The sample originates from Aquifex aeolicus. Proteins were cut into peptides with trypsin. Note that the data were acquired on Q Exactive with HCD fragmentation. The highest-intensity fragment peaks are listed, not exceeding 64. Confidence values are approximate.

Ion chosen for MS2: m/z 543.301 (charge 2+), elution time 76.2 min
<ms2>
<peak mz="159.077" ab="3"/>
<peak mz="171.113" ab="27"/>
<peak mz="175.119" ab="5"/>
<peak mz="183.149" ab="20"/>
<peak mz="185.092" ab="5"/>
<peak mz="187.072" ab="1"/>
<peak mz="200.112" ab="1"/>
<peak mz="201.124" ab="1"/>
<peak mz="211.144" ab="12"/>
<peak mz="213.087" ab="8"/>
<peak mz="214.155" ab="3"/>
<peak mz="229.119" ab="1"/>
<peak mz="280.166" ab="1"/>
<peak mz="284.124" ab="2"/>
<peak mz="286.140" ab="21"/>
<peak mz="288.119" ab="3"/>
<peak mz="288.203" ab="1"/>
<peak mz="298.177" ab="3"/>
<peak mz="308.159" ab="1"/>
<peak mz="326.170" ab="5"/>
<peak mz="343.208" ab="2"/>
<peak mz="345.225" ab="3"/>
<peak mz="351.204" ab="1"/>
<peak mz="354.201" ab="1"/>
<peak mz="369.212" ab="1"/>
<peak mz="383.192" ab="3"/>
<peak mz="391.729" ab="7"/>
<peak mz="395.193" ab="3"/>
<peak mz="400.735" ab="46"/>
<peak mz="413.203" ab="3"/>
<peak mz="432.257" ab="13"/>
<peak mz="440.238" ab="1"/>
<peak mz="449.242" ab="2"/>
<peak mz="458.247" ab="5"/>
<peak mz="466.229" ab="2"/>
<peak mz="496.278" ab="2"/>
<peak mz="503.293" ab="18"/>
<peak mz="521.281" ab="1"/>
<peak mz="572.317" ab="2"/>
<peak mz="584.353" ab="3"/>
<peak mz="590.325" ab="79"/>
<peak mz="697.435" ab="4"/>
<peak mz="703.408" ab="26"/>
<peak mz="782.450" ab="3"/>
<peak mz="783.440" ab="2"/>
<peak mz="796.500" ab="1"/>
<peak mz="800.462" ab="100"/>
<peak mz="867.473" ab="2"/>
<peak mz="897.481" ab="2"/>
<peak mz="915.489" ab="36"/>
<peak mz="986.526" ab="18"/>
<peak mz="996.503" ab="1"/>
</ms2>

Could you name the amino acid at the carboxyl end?
Arginine, i.e. R.

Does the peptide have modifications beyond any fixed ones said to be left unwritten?
Modifications to report: none.

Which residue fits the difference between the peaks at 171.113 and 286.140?
Peak-to-peak difference 115.027; matches aspartate (D), residue mass 115.027.

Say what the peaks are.
| m/z | ion |
|---|---|
| 175.12 | y1 |
| 288.20 | y2 |
| 345.23 | y3 |
| 432.26 | y4 |
| 503.29 | y5 |
| 590.33 | y6 |
| 703.41 | y7 |
| 800.46 | y8 |
| 400.74 | y8^2 |
| 915.49 | y9 |
| 458.25 | y9^2 |
| 986.53 | y10 |
| 171.11 | b2 |
| 286.14 | b3 |
| 383.19 | b4 |
| 496.28 | b5 |
| 572.32 | y6-H2O |
| 782.45 | y8-H2O |
| 783.44 | y8-NH3 |
| 391.73 | y8-H2O^2 |
| 897.48 | y9-H2O |
| 449.24 | y9-H2O^2 |
| 159.08 | internal SA |
| 183.15 | internal PL-CO |
| 185.09 | internal DP-CO |
| 187.07 | internal AD |
| 201.12 | internal LS |
| 211.14 | internal PL |
| 213.09 | internal DP |
| 280.17 | internal PLS-H2O |
| 284.12 | internal ADP |
| 298.18 | internal PLS |
| 326.17 | internal DPL |
| 369.21 | internal PLSA |
| 413.20 | internal DPLS |

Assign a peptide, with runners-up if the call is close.
VADPLSASGIR
Estimated probability: 0.99

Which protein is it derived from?
tRNA (guanine(26)-N(2)/guanine(27)-N(2))-dimethyltransferase (trm1, O67010), residues 56 to 66.

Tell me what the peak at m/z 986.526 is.
m/z 986.526, ion y10, the last 10 residues (ADPLSASGIR), charge 1+.